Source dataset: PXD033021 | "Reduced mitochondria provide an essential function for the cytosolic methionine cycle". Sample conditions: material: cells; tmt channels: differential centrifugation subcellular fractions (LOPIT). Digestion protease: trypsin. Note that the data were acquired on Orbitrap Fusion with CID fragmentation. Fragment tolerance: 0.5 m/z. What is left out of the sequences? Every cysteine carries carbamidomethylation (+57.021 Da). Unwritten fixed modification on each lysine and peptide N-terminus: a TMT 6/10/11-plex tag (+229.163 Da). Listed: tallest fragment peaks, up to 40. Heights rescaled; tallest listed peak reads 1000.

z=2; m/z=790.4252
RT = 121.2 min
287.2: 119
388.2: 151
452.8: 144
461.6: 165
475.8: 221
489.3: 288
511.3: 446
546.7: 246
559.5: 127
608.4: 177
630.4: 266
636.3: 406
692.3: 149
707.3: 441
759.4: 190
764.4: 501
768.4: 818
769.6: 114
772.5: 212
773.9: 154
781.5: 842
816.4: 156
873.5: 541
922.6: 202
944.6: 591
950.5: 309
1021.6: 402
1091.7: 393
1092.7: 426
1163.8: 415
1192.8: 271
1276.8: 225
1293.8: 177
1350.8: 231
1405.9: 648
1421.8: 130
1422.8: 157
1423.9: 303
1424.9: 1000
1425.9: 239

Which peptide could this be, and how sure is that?
GTTFAGWAAALER
Chance of being right: 99%

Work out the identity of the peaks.
y5	559.5
y6	630.4
y7	816.4
y8	873.5
y9	944.6
y10	1091.7
y10²⁺	546.7
y11	1192.8
y12	1293.8
b1	287.2
b2	388.2
b3	489.3
b4	636.3
b5	707.3
b6	764.4
b7	950.5
b8	1021.6
b9	1092.7
b10	1163.8
b11	1276.8
b12	1405.9
a3	461.6
a4	608.4
a7	922.6
prec-H2O²⁺	781.5

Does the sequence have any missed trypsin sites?
No site was missed.

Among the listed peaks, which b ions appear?
b1, b2, b3, b4, b5, b6, b7, b8, b9, b10, b11 and b12.

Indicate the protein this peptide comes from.
Linear gramicidin synthase subunit C (PAPYR_2616, A0ABQ8UQN4), residues 2368 to 2380 (shared; other genes: 1).